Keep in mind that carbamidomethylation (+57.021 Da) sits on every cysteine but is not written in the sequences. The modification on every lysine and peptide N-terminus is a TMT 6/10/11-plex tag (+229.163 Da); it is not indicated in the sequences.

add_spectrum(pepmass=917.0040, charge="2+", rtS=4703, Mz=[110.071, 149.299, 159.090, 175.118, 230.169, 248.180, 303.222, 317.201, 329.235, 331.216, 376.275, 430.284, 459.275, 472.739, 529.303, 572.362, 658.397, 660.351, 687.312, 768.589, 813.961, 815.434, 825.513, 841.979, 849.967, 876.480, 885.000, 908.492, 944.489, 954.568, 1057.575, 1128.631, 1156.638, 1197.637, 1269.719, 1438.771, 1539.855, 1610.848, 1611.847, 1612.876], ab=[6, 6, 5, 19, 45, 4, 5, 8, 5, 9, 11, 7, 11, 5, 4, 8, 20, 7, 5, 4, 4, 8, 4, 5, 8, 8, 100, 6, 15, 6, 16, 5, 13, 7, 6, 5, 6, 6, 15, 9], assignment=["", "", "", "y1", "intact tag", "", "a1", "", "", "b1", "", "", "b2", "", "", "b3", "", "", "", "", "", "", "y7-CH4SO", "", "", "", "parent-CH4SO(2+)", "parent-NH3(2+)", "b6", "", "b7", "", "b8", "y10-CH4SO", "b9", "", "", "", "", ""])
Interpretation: TQLNEELVLLM(+15.99)ER
Confidence: confident
Also possible: none found
Modified residues: oxidation on M11; Elemental formula: C76[13C]4H138N19[15N]O26S; Calculated mass: 1831.9916 Da; Error: +1.0 ppm; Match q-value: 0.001; Observed mass: 1831.993 Da; Stretches of unproven order: N4-E6, L10-E12

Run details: Species listed for the study: Homo sapiens and Mus musculus. Sample conditions: method: TMT isobaric labelling, high pH reversed-phase fractionation, nanoLC-MS/MS DDA; fraction: fraction 11. Proteolysis: trypsin. The spectra were recorded with HCD fragmentation.